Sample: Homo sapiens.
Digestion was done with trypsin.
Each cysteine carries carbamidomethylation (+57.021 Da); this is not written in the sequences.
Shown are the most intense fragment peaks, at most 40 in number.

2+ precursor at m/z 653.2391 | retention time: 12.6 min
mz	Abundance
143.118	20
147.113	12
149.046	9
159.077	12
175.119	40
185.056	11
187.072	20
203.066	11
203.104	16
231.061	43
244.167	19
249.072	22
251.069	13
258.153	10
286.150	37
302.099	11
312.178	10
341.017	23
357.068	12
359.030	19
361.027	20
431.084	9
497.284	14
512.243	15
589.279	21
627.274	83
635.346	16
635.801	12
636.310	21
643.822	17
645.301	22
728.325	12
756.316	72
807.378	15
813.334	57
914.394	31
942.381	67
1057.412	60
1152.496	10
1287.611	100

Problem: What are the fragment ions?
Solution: y2 at 249.072, b2 at 286.150, b4 at 512.243, b5 at 627.274, b6 at 756.316, b7 at 813.334, b8 at 942.381, b9 at 1057.412, y2-H2O at 231.061, a2 at 258.153, a6 at 728.325, EG-CO internal at 159.077, EG internal at 187.072, DEG internal at 302.099

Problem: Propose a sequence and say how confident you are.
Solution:
#1 REPEDEGEDDD (99%)

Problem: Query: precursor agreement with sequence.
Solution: The m/z calculates to 653.2393, so the error is -0.3 ppm.

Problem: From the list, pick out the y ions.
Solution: y2.

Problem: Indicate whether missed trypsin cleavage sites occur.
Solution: Missed cleavage count: 1; located after R1.